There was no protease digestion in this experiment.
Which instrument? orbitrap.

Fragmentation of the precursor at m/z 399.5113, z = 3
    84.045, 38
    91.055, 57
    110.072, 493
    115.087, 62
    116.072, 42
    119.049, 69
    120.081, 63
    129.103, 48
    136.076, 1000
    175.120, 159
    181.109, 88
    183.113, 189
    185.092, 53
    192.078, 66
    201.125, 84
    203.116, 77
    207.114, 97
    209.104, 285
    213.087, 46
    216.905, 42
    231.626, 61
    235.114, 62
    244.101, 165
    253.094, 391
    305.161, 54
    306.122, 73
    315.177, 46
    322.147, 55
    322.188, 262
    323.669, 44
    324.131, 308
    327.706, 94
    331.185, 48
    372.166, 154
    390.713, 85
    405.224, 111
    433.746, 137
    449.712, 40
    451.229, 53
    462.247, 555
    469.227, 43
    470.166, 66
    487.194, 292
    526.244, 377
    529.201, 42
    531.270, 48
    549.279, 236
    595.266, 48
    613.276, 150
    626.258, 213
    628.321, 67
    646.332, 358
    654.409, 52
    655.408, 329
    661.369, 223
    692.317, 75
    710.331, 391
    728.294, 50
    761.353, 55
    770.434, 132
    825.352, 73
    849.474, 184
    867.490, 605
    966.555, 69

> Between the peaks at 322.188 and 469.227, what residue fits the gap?
They sit 147.039 apart, and that matches methionine (M) with oxidation (residue mass 147.035).

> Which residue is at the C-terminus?
Arginine, written R.

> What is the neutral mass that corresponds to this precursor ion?
Mass (neutral) 1195.512 Da, computed as (m/z − 1.00728) × 3.

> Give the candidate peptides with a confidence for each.
YAHDPSGM(ox)FR
Chance of being right: 0.99

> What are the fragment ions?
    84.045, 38 ?
    91.055, 57 ?
    110.072, 493 imm. H
    115.087, 62 ?
    116.072, 42 ?
    119.049, 69 ?
    120.081, 63 imm. F
    129.103, 48 ?
    136.076, 1000 imm. Y
    175.120, 159 y1+
    181.109, 88 ?
    183.113, 189 ?
    185.092, 53 ?
    192.078, 66 ?
    201.125, 84 ?
    203.116, 77 y3-CH4SO++
    207.114, 97 a2+
    209.104, 285 ?
    213.087, 46 ?
    216.905, 42 ?
    231.626, 61 ?
    235.114, 62 y3++
    244.101, 165 b4++
    253.094, 391 ?
    305.161, 54 y2-NH3+
    306.122, 73 ?
    315.177, 46 ?
    322.147, 55 ?
    322.188, 262 y2+
    323.669, 44 ?
    324.131, 308 internal-AHD
    327.706, 94 ?
    331.185, 48 ?
    372.166, 154 b3+
    390.713, 85 ?
    405.224, 111 y3-CH4SO+
    433.746, 137 ?
    449.712, 40 ?
    451.229, 53 ?
    462.247, 555 y4-CH4SO+
    469.227, 43 y3+
    470.166, 66 ?
    487.194, 292 b4+
    526.244, 377 y4+
    529.201, 42 ?
    531.270, 48 ?
    549.279, 236 y5-CH4SO+
    595.266, 48 y5-H2O+
    613.276, 150 y5+
    626.258, 213 ?
    628.321, 67 ?
    646.332, 358 y6-CH4SO+
    654.409, 52 ?
    655.408, 329 ?
    661.369, 223 ?
    692.317, 75 y6-H2O+
    710.331, 391 y6+
    728.294, 50 b7+
    761.353, 55 y7-CH4SO+
    770.434, 132 ?
    825.352, 73 y7+
    849.474, 184 ?
    867.490, 605 ?
    966.555, 69 ?

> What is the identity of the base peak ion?
At m/z 136.076: imm. Y, corresponding to the immonium ion of tyrosine.

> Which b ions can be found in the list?
b3, b4 and b7.

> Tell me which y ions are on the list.
y1, y2, y3, y4, y5, y6 and y7.

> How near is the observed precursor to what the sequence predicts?
The theoretical value, m/z 399.5100, yields a relative error of +3.4 ppm.